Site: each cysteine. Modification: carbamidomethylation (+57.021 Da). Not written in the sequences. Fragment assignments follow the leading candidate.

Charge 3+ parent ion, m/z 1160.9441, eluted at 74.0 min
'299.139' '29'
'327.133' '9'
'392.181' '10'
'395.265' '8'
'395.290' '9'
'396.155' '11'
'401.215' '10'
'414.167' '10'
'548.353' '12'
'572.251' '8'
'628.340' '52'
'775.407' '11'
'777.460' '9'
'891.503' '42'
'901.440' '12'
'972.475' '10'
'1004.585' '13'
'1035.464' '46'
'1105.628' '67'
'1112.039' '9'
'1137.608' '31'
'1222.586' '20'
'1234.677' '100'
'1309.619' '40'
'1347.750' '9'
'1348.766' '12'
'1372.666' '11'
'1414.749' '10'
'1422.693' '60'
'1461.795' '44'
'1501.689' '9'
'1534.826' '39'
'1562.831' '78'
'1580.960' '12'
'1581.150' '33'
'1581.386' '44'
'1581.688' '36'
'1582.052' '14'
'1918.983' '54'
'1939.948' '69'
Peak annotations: 548.353 y4 | 777.460 y6 | 891.503 y7 | 1004.585 y8 | 1105.628 y9 | 1347.750 y11 | 1461.795 y12 | 1918.983 y16 | 327.133 b2 | 414.167 b3 | 1137.608 b9 | 1234.677 b10 | 1562.831 b13 | 396.155 b3-H2O | 299.139 a2 | 1534.826 a13 | 572.251 internal PSCLN
Peptide matches:
1) YYSLQVQVRPSQIPSCLNLETLNTQFILR (very likely)
PTMs: only the fixed ones
Calculated mass: 3479.8235 Da
Explained intensity: 51%
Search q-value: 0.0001
Precursor neutral mass: 3479.810 Da
Order not fixed by the main ion series: L4-R9, S11-I13, P14-L17, L19-E20, T24-Q25, F26-R29

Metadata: Source species: Schistosoma mansoni. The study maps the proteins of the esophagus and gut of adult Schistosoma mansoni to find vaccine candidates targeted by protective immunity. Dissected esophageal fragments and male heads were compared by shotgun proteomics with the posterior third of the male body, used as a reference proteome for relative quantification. Conditions of this sample: material: esophageal fragment; time: adult, 45 days after mouse infection. Enzyme: trypsin.